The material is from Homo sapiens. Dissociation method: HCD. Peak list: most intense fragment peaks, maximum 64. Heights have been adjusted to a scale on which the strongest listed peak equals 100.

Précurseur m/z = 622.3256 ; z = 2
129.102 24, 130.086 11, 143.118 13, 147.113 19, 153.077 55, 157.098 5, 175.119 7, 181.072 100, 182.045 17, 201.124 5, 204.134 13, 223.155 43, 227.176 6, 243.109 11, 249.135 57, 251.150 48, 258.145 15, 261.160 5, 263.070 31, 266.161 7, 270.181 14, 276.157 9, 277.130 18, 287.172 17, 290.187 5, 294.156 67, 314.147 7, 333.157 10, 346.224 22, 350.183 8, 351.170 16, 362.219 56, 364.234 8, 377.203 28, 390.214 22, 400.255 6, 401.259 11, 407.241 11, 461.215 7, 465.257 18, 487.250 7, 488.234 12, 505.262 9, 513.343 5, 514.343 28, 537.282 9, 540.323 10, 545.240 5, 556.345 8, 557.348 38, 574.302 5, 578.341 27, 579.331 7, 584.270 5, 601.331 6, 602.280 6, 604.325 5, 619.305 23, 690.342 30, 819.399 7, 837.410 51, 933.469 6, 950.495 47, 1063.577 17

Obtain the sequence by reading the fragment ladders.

The precursor at m/z 622.3256, charge 2+, has a neutral mass of 1242.637 Da.

Stepping through the y ions from the C-terminus, beginning from water plus a proton (19.018):
y1 147.113: +128.095 = K
y2 276.157: +129.044 = E
y3 377.203: +101.046 = T
y4 505.262: +128.059 = Q
y5 619.305: +114.043 = N
y6 690.342: +71.037 = A
y7 837.410: +147.068 = F
y8 950.495: +113.085 = L/I
y9 1063.577: +113.082 = L/I
From: last y ion; to: whole peptide (MH+); difference: 180.07 = H with the terminal +43.01

b ions in order from the N-terminus, measured from a proton (1.007):
b1 181.072: +180.065 = H with the terminal +43.01
b2 294.156: +113.084 = L/I
b3 407.241: +113.085 = L/I

Peptide matched to the spectrum: [+43.0058]-HLLFANQTEK, computed mass 1242.636 Da. Telling L from I takes more than these masses.

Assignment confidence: 0.99
Peaks accounted for:
m/z 181.072: b1
m/z 294.156: b2
m/z 153.077: a1
m/z 837.410: y7
m/z 950.495: y8
m/z 690.342: y6
m/z 377.203: y3
m/z 129.102: y1-H2O
m/z 619.305: y5
m/z 147.113: y1
m/z 1063.577: y9
m/z 258.145: y2-H2O
m/z 488.234: y4-NH3
m/z 407.241: b3
m/z 130.086: y1-NH3
m/z 243.109: internal-NQ
m/z 333.157: internal-FAN
m/z 505.262: y4
m/z 276.157: y2
m/z 819.399: y7-H2O
m/z 487.250: y4-H2O
m/z 314.147: internal-ANQ
m/z 461.215: internal-FANQ
m/z 266.161: a2
m/z 227.176: internal-LL
m/z 933.469: y8-NH3
m/z 602.280: y5-NH3
m/z 261.160: internal-LF